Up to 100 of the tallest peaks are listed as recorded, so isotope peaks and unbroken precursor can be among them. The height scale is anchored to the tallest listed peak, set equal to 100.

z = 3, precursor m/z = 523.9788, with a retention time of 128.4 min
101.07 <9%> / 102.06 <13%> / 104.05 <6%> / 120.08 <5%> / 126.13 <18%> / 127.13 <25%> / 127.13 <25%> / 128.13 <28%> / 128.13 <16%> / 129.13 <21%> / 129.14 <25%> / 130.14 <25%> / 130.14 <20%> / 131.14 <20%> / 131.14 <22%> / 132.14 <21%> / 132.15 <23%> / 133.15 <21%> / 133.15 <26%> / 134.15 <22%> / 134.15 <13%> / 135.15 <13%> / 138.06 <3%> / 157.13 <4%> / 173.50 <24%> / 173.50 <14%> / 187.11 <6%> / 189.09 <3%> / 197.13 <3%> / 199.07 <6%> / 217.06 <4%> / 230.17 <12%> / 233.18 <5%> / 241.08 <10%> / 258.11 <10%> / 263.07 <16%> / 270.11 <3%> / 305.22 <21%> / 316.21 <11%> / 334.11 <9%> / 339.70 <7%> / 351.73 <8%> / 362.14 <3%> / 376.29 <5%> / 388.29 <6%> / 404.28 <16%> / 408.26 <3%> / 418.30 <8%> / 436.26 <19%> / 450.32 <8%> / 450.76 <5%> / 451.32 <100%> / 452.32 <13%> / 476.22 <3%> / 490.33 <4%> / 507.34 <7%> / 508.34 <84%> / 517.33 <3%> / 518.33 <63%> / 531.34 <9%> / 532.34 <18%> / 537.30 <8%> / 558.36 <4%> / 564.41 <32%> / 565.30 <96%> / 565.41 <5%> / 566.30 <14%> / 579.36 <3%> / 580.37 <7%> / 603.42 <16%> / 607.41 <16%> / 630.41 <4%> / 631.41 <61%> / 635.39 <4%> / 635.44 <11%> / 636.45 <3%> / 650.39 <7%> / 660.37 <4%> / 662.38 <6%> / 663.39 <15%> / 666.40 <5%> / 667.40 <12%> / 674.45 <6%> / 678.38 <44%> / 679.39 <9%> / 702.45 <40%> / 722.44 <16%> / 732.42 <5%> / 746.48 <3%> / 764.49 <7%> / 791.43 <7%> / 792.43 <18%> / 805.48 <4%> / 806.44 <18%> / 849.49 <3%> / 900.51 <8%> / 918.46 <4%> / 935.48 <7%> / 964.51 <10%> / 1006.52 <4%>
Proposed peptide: [+304.2071]-MEIQEAIK[+304.2071] - 99%
Chemical formula: C57[13C]14H122N12[15N]4O20S
Theoretical neutral mass: 1568.9093 Da
Error: +3.3 ppm
Share of listed intensity explained: 56%
Cleavages seen: 7 of 7
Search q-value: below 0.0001
Peaks accounted for: 451.32 -> y1, 565.30 -> b2, 678.38 -> b3, 564.41 -> y2, 128.13 -> tag reporter, 133.15 -> tag reporter, 130.14 -> tag reporter, 127.13 -> tag reporter, 127.13 -> tag reporter, 129.14 -> tag reporter, 132.15 -> tag reporter, 131.14 -> tag reporter, 134.15 -> tag reporter, 132.14 -> tag reporter, 305.22 -> whole tag, 129.13 -> tag reporter, 133.15 -> tag reporter, 131.14 -> tag reporter, 130.14 -> tag reporter, 436.26 -> b1, 806.44 -> b4, 126.13 -> tag reporter, 128.13 -> tag reporter, 566.30 -> b2 13C, 134.15 -> tag reporter, 102.06 -> imm. E, 452.32 -> y1 13C, 135.15 -> tag reporter, 635.44 -> y3, 679.39 -> b3 13C, 101.07 -> imm. Q, 537.30 -> a2, 650.39 -> a3, 764.49 -> y4, 935.48 -> b5, 104.05 -> imm. M, 565.41 -> y2 13C, 1006.52 -> b6, 660.37 -> b3-H2O, 918.46 -> b5-NH3, 746.48 -> y4-H2O, 408.26 -> a1, 636.45 -> y3 13C
Likely co-fragmented peptide: [+304.2071]-VNLAM[+15.9949]DVGK[+304.2071], 3+, precursor 524.31. Ions: 508.34 -> y2, 518.33 -> b2, 607.41 -> y3, 631.41 -> b3, 702.45 -> b4, 722.44 -> y4, 849.49 -> b5, 964.51 -> b6

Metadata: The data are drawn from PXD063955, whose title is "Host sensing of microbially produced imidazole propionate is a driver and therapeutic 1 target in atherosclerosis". The specimen is from Mus musculus. The peptides result from digestion with trypsin. Fragmentation was carried out by HCD, with Orbitrap Fusion as the instrument.